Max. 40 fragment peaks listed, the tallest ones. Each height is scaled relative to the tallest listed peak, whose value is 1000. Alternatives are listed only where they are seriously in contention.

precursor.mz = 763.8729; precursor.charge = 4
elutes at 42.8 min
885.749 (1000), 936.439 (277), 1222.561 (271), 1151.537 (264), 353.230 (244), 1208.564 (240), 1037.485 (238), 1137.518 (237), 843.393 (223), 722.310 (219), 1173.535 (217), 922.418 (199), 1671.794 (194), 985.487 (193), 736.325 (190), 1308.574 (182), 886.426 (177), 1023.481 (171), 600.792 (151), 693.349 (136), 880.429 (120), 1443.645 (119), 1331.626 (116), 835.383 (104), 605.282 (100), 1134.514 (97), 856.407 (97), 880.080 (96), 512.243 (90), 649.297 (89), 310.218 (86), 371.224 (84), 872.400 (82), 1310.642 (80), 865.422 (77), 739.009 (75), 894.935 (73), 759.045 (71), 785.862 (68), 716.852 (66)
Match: ELGVPIVMHDYLTGGFTANTSLSHYC(pam)R (confidence 0.35)
Precursor neutral mass: 3051.462 Da
Ions assigned:
649.297,y4
736.325,y5
843.393,y15 2+
865.422,b16 2+
936.439,y7
1037.485,y8
1134.514,y9-NH3
1151.537,y9
1222.561,y10

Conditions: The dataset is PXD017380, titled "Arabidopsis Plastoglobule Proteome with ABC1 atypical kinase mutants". Sample source (organism): Arabidopsis thaliana. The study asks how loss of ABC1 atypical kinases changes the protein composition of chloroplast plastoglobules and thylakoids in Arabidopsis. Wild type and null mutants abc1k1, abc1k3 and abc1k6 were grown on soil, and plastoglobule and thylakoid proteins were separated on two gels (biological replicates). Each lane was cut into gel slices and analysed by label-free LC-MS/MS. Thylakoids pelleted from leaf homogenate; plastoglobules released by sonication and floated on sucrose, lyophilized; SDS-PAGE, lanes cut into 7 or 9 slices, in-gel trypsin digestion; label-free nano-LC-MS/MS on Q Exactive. Sample conditions: strain: Col-0; time: 2.5 weeks growth; medium: soil, 16 hour photoperiod. Protease used: trypsin. Measurements were performed with Q Exactive as the instrument.